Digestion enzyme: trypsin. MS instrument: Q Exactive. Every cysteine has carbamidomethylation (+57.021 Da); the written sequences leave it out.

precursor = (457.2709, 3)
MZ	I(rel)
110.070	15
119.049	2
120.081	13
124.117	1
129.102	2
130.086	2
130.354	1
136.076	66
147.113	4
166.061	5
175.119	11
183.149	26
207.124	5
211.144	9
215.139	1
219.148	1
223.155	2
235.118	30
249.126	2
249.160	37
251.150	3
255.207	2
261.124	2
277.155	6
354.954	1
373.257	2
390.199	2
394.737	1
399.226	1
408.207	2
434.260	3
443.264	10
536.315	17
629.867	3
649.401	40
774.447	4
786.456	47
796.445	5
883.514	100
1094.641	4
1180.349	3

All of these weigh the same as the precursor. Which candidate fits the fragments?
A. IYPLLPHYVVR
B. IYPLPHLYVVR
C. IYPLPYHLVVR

IYPLPHLYVVR, option B. Matches among the b and y ions: 5 for A, 7 for B and 5 for C.

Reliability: almost certain, 99%
Matched peaks:
ion	m/z
imm H	110.070
imm Y	136.076
y1	175.119
internal-PL-CO	183.149
internal-PH-CO	207.124
internal-PL	211.144
internal-HL-CO	223.155
internal-PH	235.118
a2	249.160
internal-HL	251.150
internal-YP	261.124
b2	277.155
y3	373.257
y4	536.315
y5	649.401
y6	786.456
y7	883.514